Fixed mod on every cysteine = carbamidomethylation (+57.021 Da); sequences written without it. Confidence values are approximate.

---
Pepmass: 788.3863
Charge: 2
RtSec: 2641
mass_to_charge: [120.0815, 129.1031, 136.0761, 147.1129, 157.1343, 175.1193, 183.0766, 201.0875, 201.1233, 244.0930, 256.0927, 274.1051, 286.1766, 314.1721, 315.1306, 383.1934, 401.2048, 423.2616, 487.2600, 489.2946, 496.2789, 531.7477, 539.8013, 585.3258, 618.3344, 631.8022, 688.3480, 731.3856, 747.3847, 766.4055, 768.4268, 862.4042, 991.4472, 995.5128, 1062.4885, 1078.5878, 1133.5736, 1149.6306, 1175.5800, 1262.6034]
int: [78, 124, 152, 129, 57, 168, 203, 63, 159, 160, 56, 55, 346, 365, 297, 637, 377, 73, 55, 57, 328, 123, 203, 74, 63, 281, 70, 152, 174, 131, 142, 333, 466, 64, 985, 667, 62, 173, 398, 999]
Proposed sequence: (+42.01)-SAISIAEDEEWKR - 0.50 or (+42.01)-SAISLAEDEEWKR - 0.50
Assigned peaks for the leading candidate:
175.1193  y1
183.0766  b2-H2O
201.0875  b2
201.1233  internal-IS
286.1766  a3
314.1721  b3
383.1934  b4-H2O
401.2048  b4
489.2946  y3
496.2789  b5-H2O
531.7477  y8²⁺
585.3258  b6
618.3344  y4
631.8022  y10²⁺
688.3480  y11²⁺
747.3847  y5
862.4042  y6
991.4472  y7
1062.4885  y8
1175.5800  y9
1262.6034  y10

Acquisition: The sample under study is from Homo sapiens. Digest: trypsin. Tandem mass spectra were obtained by HCD.